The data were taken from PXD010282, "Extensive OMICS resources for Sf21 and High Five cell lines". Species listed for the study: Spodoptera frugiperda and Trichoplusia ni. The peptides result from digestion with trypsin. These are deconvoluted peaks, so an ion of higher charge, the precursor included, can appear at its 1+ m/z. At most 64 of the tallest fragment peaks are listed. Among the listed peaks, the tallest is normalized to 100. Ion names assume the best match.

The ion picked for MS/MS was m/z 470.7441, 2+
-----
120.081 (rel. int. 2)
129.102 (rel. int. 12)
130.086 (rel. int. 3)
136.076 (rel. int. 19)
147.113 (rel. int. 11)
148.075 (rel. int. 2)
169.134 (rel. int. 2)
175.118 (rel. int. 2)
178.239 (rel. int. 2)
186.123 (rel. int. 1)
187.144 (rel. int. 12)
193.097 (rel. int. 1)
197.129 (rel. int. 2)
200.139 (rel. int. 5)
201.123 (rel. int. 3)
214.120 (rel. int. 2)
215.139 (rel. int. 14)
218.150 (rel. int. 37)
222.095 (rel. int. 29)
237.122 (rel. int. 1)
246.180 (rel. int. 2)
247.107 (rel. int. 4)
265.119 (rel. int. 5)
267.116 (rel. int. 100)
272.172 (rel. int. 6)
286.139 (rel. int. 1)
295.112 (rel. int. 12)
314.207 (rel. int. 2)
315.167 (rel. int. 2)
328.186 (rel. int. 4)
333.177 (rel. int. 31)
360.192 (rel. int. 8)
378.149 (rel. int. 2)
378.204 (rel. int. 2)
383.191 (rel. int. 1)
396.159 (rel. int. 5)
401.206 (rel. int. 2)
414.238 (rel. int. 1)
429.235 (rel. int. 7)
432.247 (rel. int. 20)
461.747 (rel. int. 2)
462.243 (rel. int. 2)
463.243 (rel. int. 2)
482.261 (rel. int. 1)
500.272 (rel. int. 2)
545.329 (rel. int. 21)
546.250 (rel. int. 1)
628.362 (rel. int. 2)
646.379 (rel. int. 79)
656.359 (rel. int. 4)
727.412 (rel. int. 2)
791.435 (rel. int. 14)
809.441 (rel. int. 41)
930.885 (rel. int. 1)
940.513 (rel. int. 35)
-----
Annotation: 147.11 y1+ +K; 218.15 y2+ +A; 333.18 y3+ +D; 432.25 y4+ +V; 545.33 y5+ +L; 646.38 y6+ +T; 809.44 y7+ +Y; 295.11 b2+ +MY; 396.16 b3+ +T; 129.10 y1-H2O+; 130.09 y1-NH3+; 200.14 y2-H2O+; 201.12 y2-NH3+; 315.17 y3-H2O+; 414.24 y4-H2O+; 628.36 y6-H2O+; 791.44 y7-H2O+; 378.15 b3-H2O+; 267.12 a2+; 187.14 internal TL-CO; 197.13 internal TL-H2O; 215.14 internal TL; 237.12 internal YT-CO; 247.11 internal YT-H2O; 265.12 internal YT; 286.14 internal VDA; 314.21 internal TLV; 328.19 internal LVD; 360.19 internal YTL-H2O; 378.20 internal YTL; 429.24 internal TLVD; 136.08 imm. Y
Proposed sequence: MYTLVDAK
Confidence: very strong, 99%
Alternative assignments: none
Mods: none
Molecular formula: C42H69N9O13S
Calculated monoisotopic mass: 939.4736 Da
Precursor error: +0.1 ppm
Intensity explained: 82%
Bond coverage: 7 of 7
Protein's organism: Trichoplusia ni